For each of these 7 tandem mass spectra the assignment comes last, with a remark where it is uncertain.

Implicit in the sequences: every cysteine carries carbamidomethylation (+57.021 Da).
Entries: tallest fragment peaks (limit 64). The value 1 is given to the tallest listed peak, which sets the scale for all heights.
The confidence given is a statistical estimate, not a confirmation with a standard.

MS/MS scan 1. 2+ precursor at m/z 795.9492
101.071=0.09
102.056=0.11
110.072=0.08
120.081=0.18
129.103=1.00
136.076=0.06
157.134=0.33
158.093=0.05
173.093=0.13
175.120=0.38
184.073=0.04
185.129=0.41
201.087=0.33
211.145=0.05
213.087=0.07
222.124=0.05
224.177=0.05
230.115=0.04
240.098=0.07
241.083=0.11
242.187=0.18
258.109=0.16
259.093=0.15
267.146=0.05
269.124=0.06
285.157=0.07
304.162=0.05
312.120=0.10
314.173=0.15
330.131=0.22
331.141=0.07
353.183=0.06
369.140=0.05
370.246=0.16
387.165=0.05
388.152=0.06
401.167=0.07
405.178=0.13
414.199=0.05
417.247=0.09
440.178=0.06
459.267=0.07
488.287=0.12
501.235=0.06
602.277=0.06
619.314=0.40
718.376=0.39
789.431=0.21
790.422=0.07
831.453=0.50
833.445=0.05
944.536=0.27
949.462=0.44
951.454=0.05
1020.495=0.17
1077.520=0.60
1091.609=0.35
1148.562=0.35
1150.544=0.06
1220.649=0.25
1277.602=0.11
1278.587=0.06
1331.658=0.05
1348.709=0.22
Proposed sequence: LKQEFILVCNGIR as its M+1 isotope - confident, 98%
Identified fragments:
101.071=0.09 = imm. Q
102.056=0.11 = imm. E
110.072=0.08 = none
120.081=0.18 = imm. F
129.103=1.00 = none
136.076=0.06 = none
157.134=0.33 = none
158.093=0.05 = y1-NH3
173.093=0.13 = none
175.120=0.38 = y1
184.073=0.04 = none
185.129=0.41 = none
201.087=0.33 = none
211.145=0.05 = none
213.087=0.07 = none
222.124=0.05 = none
224.177=0.05 = b2-H2O
230.115=0.04 = none
240.098=0.07 = none
241.083=0.11 = none
242.187=0.18 = b2
258.109=0.16 = none
259.093=0.15 = none
267.146=0.05 = none
269.124=0.06 = none
285.157=0.07 = internal NGI
304.162=0.05 = none
312.120=0.10 = none
314.173=0.15 = none
330.131=0.22 = none
331.141=0.07 = none
353.183=0.06 = none
369.140=0.05 = none
370.246=0.16 = b3
387.165=0.05 = internal QEF-H2O
388.152=0.06 = none
401.167=0.07 = none
405.178=0.13 = internal QEF
414.199=0.05 = none
417.247=0.09 = none
440.178=0.06 = none
459.267=0.07 = y4
488.287=0.12 = none
501.235=0.06 = none
602.277=0.06 = y5-NH3
619.314=0.40 = none
718.376=0.39 = none
789.431=0.21 = none
790.422=0.07 = none
831.453=0.50 = y7
833.445=0.05 = none
944.536=0.27 = y8
949.462=0.44 = none
951.454=0.05 = none
1020.495=0.17 = none
1077.520=0.60 = none
1091.609=0.35 = y9
1148.562=0.35 = none
1150.544=0.06 = none
1220.649=0.25 = y10
1277.602=0.11 = none
1278.587=0.06 = none
1331.658=0.05 = none
1348.709=0.22 = y11

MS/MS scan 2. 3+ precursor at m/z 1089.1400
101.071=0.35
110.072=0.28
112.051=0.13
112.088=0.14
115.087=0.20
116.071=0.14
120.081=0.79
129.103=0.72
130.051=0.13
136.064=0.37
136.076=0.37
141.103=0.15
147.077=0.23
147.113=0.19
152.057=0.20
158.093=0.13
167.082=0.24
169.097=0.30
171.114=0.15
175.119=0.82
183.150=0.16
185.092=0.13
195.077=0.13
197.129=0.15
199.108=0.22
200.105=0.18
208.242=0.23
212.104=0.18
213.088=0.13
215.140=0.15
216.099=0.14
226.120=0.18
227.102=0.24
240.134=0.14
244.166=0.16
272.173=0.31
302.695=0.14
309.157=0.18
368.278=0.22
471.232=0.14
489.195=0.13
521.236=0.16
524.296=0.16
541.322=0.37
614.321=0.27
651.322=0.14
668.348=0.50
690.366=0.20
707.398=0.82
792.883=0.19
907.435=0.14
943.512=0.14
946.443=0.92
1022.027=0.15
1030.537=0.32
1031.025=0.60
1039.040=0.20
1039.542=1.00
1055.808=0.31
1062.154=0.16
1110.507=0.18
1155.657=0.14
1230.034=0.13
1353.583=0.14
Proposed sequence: RIRDPS(ph)PPNPDANGDLDEYDPAQSMQER as its M+2 isotope - probable, 90%
Identified fragments:
101.071=0.35 = imm. Q
110.072=0.28 = none
112.051=0.13 = none
112.088=0.14 = imm. R-NH3
115.087=0.20 = none
116.071=0.14 = none
120.081=0.79 = none
129.103=0.72 = none
130.051=0.13 = none
136.064=0.37 = none
136.076=0.37 = imm. Y
141.103=0.15 = none
147.077=0.23 = none
147.113=0.19 = none
152.057=0.20 = none
158.093=0.13 = y1-NH3
167.082=0.24 = none
169.097=0.30 = none
171.114=0.15 = none
175.119=0.82 = y1
183.150=0.16 = none
185.092=0.13 = none
195.077=0.13 = none
197.129=0.15 = none
199.108=0.22 = none
200.105=0.18 = none
208.242=0.23 = none
212.104=0.18 = none
213.088=0.13 = none
215.140=0.15 = none
216.099=0.14 = none
226.120=0.18 = none
227.102=0.24 = none
240.134=0.14 = none
244.166=0.16 = none
272.173=0.31 = none
302.695=0.14 = none
309.157=0.18 = internal PPN
368.278=0.22 = none
471.232=0.14 = none
489.195=0.13 = none
521.236=0.16 = internal PPNPD
524.296=0.16 = b4-NH3
541.322=0.37 = b4
614.321=0.27 = b11-H3PO4 2+
651.322=0.14 = none
668.348=0.50 = none
690.366=0.20 = none
707.398=0.82 = b6-H3PO4
792.883=0.19 = b15-H3PO4 2+
907.435=0.14 = none
943.512=0.14 = none
946.443=0.92 = y8
1022.027=0.15 = none
1030.537=0.32 = none
1031.025=0.60 = none
1039.040=0.20 = none
1039.542=1.00 = none
1055.808=0.31 = precursor-H3PO4 3+
1062.154=0.16 = none
1110.507=0.18 = b20-H3PO4 2+
1155.657=0.14 = none
1230.034=0.13 = y22 2+
1353.583=0.14 = y11

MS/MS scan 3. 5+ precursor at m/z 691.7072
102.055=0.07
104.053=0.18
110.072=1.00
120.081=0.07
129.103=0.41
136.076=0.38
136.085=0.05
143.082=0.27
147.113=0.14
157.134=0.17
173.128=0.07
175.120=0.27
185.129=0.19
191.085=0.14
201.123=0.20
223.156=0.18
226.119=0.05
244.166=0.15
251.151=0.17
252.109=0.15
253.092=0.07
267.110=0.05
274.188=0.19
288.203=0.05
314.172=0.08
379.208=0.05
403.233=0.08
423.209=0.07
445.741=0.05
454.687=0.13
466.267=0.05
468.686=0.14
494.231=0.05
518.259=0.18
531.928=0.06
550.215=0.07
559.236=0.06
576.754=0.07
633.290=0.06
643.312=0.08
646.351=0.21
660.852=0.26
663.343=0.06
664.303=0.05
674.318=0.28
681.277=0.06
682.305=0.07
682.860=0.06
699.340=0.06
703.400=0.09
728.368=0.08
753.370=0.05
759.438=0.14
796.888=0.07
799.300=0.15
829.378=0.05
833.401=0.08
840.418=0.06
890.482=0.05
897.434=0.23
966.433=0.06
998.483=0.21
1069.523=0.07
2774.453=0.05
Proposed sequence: SMDHAEQHYFNSYNHHGIHEEMLKDEVR as its M+1 isotope - possible, 45%; else SMDHAEQHYFN(deam)SYNHHGIHEEMLKDEVR - unlikely, 30%; else SMDHAEQHYFNSYN(deam)HHGIHEEMLKDEVR - unlikely, 10%
A deamidated peptide is hard to tell from a heavier isotope of the unmodified one.
Identified fragments, taking the likeliest candidate:
102.055=0.07 = imm. E
104.053=0.18 = imm. M
110.072=1.00 = imm. H
120.081=0.07 = imm. F
129.103=0.41 = none
136.076=0.38 = imm. Y
136.085=0.05 = none
143.082=0.27 = none
147.113=0.14 = none
157.134=0.17 = none
173.128=0.07 = none
175.120=0.27 = y1
185.129=0.19 = none
191.085=0.14 = a2
201.123=0.20 = none
223.156=0.18 = internal IH-CO
226.119=0.05 = none
244.166=0.15 = none
251.151=0.17 = internal IH
252.109=0.15 = internal NH
253.092=0.07 = internal DH
267.110=0.05 = internal HE
274.188=0.19 = y2
288.203=0.05 = none
314.172=0.08 = none
379.208=0.05 = none
403.233=0.08 = y3
423.209=0.07 = none
445.741=0.05 = y7 2+
454.687=0.13 = none
466.267=0.05 = none
468.686=0.14 = b8 2+
494.231=0.05 = none
518.259=0.18 = y4
531.928=0.06 = none
550.215=0.07 = b9 2+
559.236=0.06 = none
576.754=0.07 = none
633.290=0.06 = none
643.312=0.08 = y10 2+
646.351=0.21 = y5
660.852=0.26 = none
663.343=0.06 = none
664.303=0.05 = none
674.318=0.28 = none
681.277=0.06 = none
682.305=0.07 = none
682.860=0.06 = none
699.340=0.06 = none
703.400=0.09 = none
728.368=0.08 = y12 2+
753.370=0.05 = none
759.438=0.14 = y6
796.888=0.07 = y13 2+
799.300=0.15 = b7
829.378=0.05 = none
833.401=0.08 = none
840.418=0.06 = none
890.482=0.05 = y7
897.434=0.23 = none
966.433=0.06 = none
998.483=0.21 = none
1069.523=0.07 = none
2774.453=0.05 = none

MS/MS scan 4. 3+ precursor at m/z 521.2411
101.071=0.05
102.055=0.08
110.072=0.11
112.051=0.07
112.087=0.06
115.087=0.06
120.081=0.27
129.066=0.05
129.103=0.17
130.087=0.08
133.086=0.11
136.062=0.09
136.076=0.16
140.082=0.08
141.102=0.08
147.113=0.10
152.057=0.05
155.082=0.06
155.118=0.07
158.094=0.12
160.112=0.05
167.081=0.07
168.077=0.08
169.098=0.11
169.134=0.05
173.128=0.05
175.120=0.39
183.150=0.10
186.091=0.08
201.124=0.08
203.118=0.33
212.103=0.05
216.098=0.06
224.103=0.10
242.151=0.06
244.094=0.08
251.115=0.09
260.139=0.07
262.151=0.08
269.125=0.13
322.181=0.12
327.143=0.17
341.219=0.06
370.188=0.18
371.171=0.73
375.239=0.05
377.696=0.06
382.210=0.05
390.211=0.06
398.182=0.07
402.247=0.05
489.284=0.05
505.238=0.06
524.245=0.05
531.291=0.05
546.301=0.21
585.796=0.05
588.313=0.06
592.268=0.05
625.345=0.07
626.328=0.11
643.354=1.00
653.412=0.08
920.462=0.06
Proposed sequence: NEAPLPSS(ph)PGEGLGR as its M+1 isotope - possible, 60%
Identified fragments:
101.071=0.05 = none
102.055=0.08 = imm. E
110.072=0.11 = none
112.051=0.07 = none
112.087=0.06 = imm. R-NH3
115.087=0.06 = none
120.081=0.27 = none
129.066=0.05 = none
129.103=0.17 = none
130.087=0.08 = none
133.086=0.11 = none
136.062=0.09 = none
136.076=0.16 = none
140.082=0.08 = none
141.102=0.08 = none
147.113=0.10 = none
152.057=0.05 = none
155.082=0.06 = none
155.118=0.07 = none
158.094=0.12 = y1-NH3
160.112=0.05 = none
167.081=0.07 = none
168.077=0.08 = none
169.098=0.11 = none
169.134=0.05 = none
173.128=0.05 = none
175.120=0.39 = y1
183.150=0.10 = none
186.091=0.08 = none
201.124=0.08 = none
203.118=0.33 = none
212.103=0.05 = none
216.098=0.06 = a2
224.103=0.10 = none
242.151=0.06 = none
244.094=0.08 = b2
251.115=0.09 = none
260.139=0.07 = none
262.151=0.08 = none
269.125=0.13 = none
322.181=0.12 = none
327.143=0.17 = none
341.219=0.06 = none
370.188=0.18 = none
371.171=0.73 = none
375.239=0.05 = none
377.696=0.06 = y8-H3PO4 2+
382.210=0.05 = none
390.211=0.06 = none
398.182=0.07 = none
402.247=0.05 = y4
489.284=0.05 = none
505.238=0.06 = none
524.245=0.05 = none
531.291=0.05 = y5
546.301=0.21 = none
585.796=0.05 = none
588.313=0.06 = y6
592.268=0.05 = none
625.345=0.07 = none
626.328=0.11 = none
643.354=1.00 = none
653.412=0.08 = none
920.462=0.06 = none

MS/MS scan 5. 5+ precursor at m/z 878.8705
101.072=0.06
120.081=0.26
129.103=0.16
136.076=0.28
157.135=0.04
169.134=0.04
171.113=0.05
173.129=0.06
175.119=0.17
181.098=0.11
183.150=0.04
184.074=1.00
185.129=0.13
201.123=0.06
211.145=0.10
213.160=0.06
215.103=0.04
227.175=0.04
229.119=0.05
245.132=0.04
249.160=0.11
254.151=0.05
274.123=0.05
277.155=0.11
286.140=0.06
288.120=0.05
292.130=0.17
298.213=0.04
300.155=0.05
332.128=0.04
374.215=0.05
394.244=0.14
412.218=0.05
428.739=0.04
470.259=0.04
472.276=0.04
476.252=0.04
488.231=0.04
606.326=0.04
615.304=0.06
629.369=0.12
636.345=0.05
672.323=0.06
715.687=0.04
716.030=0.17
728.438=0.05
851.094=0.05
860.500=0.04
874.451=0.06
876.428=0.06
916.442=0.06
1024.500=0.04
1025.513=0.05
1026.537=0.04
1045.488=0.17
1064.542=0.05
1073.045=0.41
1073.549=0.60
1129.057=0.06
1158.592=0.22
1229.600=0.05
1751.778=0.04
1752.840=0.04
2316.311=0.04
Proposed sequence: LSASLAQSLTADIVDAVLAIYQPPAKPDLHMIEIMTMQHR as its M+2 isotope - probable, 85%
Identified fragments:
101.072=0.06 = imm. Q
120.081=0.26 = none
129.103=0.16 = none
136.076=0.28 = imm. Y
157.135=0.04 = none
169.134=0.04 = none
171.113=0.05 = none
173.129=0.06 = a2
175.119=0.17 = y1
181.098=0.11 = none
183.150=0.04 = none
184.074=1.00 = none
185.129=0.13 = none
201.123=0.06 = b2
211.145=0.10 = none
213.160=0.06 = none
215.103=0.04 = none
227.175=0.04 = none
229.119=0.05 = none
245.132=0.04 = none
249.160=0.11 = none
254.151=0.05 = b3-H2O
274.123=0.05 = none
277.155=0.11 = none
286.140=0.06 = y4 2+
288.120=0.05 = internal TAD
292.130=0.17 = none
298.213=0.04 = internal LAI
300.155=0.05 = internal ADI
332.128=0.04 = none
374.215=0.05 = none
394.244=0.14 = internal PPAK
412.218=0.05 = internal AKPD
428.739=0.04 = none
470.259=0.04 = none
472.276=0.04 = b5
476.252=0.04 = internal AIYQ
488.231=0.04 = none
606.326=0.04 = internal PPAKPD
615.304=0.06 = none
629.369=0.12 = none
636.345=0.05 = none
672.323=0.06 = y5
715.687=0.04 = y18 3+
716.030=0.17 = none
728.438=0.05 = none
851.094=0.05 = none
860.500=0.04 = none
874.451=0.06 = none
876.428=0.06 = y14 2+
916.442=0.06 = y7
1024.500=0.04 = y17 2+
1025.513=0.05 = none
1026.537=0.04 = b11-NH3
1045.488=0.17 = y8
1064.542=0.05 = y18-NH3 2+
1073.045=0.41 = y18 2+
1073.549=0.60 = y18 2+ M+1
1129.057=0.06 = none
1158.592=0.22 = b12
1229.600=0.05 = none
1751.778=0.04 = none
1752.840=0.04 = none
2316.311=0.04 = none

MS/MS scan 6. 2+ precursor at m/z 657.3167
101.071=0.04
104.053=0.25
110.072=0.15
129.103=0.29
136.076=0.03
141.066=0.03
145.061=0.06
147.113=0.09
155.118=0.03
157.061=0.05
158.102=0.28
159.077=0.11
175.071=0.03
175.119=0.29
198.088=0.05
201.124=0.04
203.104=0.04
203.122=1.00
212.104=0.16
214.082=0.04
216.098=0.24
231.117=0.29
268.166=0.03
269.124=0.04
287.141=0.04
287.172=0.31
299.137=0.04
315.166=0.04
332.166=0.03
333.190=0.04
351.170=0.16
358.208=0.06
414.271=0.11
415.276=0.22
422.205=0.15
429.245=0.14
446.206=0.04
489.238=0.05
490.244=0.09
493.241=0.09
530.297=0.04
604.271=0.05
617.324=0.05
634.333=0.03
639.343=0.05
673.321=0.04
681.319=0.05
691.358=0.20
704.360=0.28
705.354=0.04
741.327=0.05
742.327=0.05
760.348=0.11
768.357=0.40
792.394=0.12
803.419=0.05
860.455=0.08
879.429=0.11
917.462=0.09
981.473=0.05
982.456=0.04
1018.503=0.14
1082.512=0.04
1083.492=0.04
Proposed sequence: MVTGGVSSTAAM(ox)GK as its M+1 isotope - confident, 99%
Identified fragments:
101.071=0.04 = none
104.053=0.25 = imm. M
110.072=0.15 = none
129.103=0.29 = y1-H2O
136.076=0.03 = none
141.066=0.03 = none
145.061=0.06 = none
147.113=0.09 = y1
155.118=0.03 = none
157.061=0.05 = none
158.102=0.28 = none
159.077=0.11 = none
175.071=0.03 = none
175.119=0.29 = none
198.088=0.05 = internal TGG-H2O
201.124=0.04 = none
203.104=0.04 = none
203.122=1.00 = a2
212.104=0.16 = none
214.082=0.04 = none
216.098=0.24 = internal TGG
231.117=0.29 = b2
268.166=0.03 = none
269.124=0.04 = none
287.141=0.04 = none
287.172=0.31 = y3-CH4SO
299.137=0.04 = none
315.166=0.04 = internal VTGG
332.166=0.03 = b3
333.190=0.04 = none
351.170=0.16 = y3
358.208=0.06 = y4-CH4SO
414.271=0.11 = none
415.276=0.22 = none
422.205=0.15 = y4
429.245=0.14 = y5-CH4SO
446.206=0.04 = b5
489.238=0.05 = none
490.244=0.09 = none
493.241=0.09 = y5
530.297=0.04 = y6-CH4SO
604.271=0.05 = none
617.324=0.05 = y7-CH4SO
634.333=0.03 = none
639.343=0.05 = none
673.321=0.04 = none
681.319=0.05 = y7
691.358=0.20 = none
704.360=0.28 = y8-CH4SO
705.354=0.04 = none
741.327=0.05 = none
742.327=0.05 = none
760.348=0.11 = none
768.357=0.40 = y8
792.394=0.12 = none
803.419=0.05 = none
860.455=0.08 = none
879.429=0.11 = none
917.462=0.09 = none
981.473=0.05 = y11
982.456=0.04 = none
1018.503=0.14 = none
1082.512=0.04 = y12
1083.492=0.04 = none

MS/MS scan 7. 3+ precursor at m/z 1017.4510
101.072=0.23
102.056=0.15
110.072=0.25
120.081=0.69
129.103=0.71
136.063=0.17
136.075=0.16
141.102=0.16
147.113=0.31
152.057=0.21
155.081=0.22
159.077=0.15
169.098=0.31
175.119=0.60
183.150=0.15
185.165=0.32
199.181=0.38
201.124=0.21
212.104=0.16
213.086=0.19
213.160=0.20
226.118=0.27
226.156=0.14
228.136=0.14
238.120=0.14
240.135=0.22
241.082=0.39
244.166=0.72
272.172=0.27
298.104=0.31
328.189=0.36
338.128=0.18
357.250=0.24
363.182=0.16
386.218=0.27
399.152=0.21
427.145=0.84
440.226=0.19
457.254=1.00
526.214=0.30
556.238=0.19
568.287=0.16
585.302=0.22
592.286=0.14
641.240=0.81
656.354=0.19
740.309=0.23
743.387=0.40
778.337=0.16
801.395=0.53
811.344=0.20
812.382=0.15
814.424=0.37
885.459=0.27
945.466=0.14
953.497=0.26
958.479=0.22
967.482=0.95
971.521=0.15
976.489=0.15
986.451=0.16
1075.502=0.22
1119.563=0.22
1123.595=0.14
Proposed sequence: NLDNGSFT(ph)PTTPGEANSFSFAASAQPQGR as its M+1 isotope - unlikely, 25%; else NLDNGSFTPTTPGEANS(ph)FSFAASAQPQGR as its M+1 isotope - unlikely, 20%; else NLDNGSFTPTT(ph)PGEANSFSFAASAQPQGR as its M+1 isotope - unlikely, 15%; else NLDNGS(ph)FTPTTPGEANSFSFAASAQPQGR as its M+1 isotope - unlikely, 15%
The doubt is over which residue is modified.
Identified fragments, taking the likeliest candidate:
101.072=0.23 = imm. Q
102.056=0.15 = imm. E
110.072=0.25 = none
120.081=0.69 = imm. F
129.103=0.71 = none
136.063=0.17 = none
136.075=0.16 = none
141.102=0.16 = none
147.113=0.31 = none
152.057=0.21 = none
155.081=0.22 = none
159.077=0.15 = none
169.098=0.31 = none
175.119=0.60 = y1
183.150=0.15 = none
185.165=0.32 = none
199.181=0.38 = none
201.124=0.21 = none
212.104=0.16 = none
213.086=0.19 = none
213.160=0.20 = none
226.118=0.27 = none
226.156=0.14 = none
228.136=0.14 = b2
238.120=0.14 = none
240.135=0.22 = none
241.082=0.39 = none
244.166=0.72 = none
272.172=0.27 = none
298.104=0.31 = none
328.189=0.36 = none
338.128=0.18 = none
357.250=0.24 = none
363.182=0.16 = none
386.218=0.27 = none
399.152=0.21 = none
427.145=0.84 = none
440.226=0.19 = y4-NH3
457.254=1.00 = y4
526.214=0.30 = none
556.238=0.19 = internal PGEANS
568.287=0.16 = y5-NH3
585.302=0.22 = none
592.286=0.14 = none
641.240=0.81 = none
656.354=0.19 = y6
740.309=0.23 = none
743.387=0.40 = y7
778.337=0.16 = none
801.395=0.53 = none
811.344=0.20 = none
812.382=0.15 = none
814.424=0.37 = y8
885.459=0.27 = y9
945.466=0.14 = none
953.497=0.26 = none
958.479=0.22 = none
967.482=0.95 = none
971.521=0.15 = none
976.489=0.15 = none
986.451=0.16 = none
1075.502=0.22 = none
1119.563=0.22 = y11
1123.595=0.14 = none

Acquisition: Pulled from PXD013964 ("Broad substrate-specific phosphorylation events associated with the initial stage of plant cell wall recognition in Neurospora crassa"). The sample was sourced from Neurospora crassa. Digestion protease: trypsin. Note that the instrument was Q Exactive.